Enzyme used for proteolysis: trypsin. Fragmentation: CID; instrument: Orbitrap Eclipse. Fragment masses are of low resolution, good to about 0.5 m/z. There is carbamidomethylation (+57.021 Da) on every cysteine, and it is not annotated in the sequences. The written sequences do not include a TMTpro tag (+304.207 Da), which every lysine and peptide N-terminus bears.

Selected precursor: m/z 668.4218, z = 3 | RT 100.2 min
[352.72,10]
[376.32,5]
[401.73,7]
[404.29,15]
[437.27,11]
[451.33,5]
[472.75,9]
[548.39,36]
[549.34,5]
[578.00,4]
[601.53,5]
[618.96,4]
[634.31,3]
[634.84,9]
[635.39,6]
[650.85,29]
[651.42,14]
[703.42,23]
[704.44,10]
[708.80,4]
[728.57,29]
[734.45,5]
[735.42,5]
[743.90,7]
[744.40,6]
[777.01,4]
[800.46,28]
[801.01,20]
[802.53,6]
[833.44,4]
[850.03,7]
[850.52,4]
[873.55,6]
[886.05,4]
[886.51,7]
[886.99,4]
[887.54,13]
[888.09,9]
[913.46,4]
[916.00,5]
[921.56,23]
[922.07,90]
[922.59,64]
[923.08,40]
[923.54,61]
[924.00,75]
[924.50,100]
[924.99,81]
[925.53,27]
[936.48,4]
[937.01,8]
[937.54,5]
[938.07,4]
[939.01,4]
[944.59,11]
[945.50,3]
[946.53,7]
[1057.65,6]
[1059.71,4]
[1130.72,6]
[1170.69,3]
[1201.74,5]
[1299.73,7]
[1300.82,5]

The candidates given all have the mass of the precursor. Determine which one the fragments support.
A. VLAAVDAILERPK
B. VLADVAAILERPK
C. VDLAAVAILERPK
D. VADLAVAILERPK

VLADVAAILERPK (B).

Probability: 99%
Peak assignments: {"y3++ or b4++": 352.72, "a1+": 376.32, "b1+": 404.29, "b6++": 437.27, "y1+": 451.33, "b7++ or y10+++": 472.75, "y2+": 548.39, "y2+ isotope": 549.34, "y8++": 601.53, "y9++": 651.42, "b4+": 703.42, "y3+": 704.44, "b11++": 728.57, "y11++": 743.90, "b12++": 777.01, "y12++": 800.46, "b5+": 802.53, "y4+": 833.44, "b6+": 873.55, "b7+": 944.59, "b7+ isotope": 945.50, "y5+": 946.53, "b8+": 1057.65, "y6+": 1059.71, "y7+": 1130.72, "b9+": 1170.69, "y8+": 1201.74, "b10+": 1299.73}